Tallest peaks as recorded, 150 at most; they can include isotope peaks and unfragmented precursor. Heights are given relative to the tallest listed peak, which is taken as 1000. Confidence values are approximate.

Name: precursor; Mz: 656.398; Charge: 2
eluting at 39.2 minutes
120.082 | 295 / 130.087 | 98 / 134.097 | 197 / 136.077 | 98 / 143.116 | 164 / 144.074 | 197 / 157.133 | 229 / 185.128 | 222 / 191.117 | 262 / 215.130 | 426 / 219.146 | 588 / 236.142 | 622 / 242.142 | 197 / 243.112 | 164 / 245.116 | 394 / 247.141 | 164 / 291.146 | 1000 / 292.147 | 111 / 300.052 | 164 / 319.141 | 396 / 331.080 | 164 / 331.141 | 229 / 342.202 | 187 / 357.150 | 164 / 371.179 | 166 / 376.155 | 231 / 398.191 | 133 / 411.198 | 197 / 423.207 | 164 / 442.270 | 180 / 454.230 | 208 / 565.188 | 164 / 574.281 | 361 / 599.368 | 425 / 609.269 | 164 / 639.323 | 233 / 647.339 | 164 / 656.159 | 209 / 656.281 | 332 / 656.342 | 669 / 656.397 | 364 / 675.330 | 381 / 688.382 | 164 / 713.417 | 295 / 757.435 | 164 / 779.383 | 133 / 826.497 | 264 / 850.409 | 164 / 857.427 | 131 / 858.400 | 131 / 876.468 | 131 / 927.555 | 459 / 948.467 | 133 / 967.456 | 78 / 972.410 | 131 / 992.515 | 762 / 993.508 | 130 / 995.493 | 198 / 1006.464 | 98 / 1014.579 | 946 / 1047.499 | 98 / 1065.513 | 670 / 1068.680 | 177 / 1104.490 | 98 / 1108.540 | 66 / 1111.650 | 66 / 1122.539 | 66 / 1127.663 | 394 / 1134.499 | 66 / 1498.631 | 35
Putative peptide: AILSTINPELLK
Estimated probability: 0.99
Mods: none | Share of listed intensity explained: 22% | Bonds covered: 6 of 11 | Precursor neutral mass: 1310.781 Da | Order not fixed by the main ion series: A1-I2, P8-K12
Ions assigned: 130.087 is y1-NH3 | 157.133 is a2 | 185.128 is b2 | 454.230 is int. INPE | 599.368 is b6 | 656.397 is p++ | 713.417 is b7 | 826.497 is y7 | 927.555 is y8 | 1014.579 is y9 | 1127.663 is y10

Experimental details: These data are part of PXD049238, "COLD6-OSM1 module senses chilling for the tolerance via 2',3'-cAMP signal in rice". Organism of origin: Oryza sativa. Sample details: material: seedlings; genotype: COLD6ind-GFP transgenic; treatment: chilling 4 °C; time: 1 h chilling, three-leaf stage; extract: anti-GFP immunoprecipitate. Proteins were proteolysed with trypsin. Instrument of acquisition: TripleTOF 5600.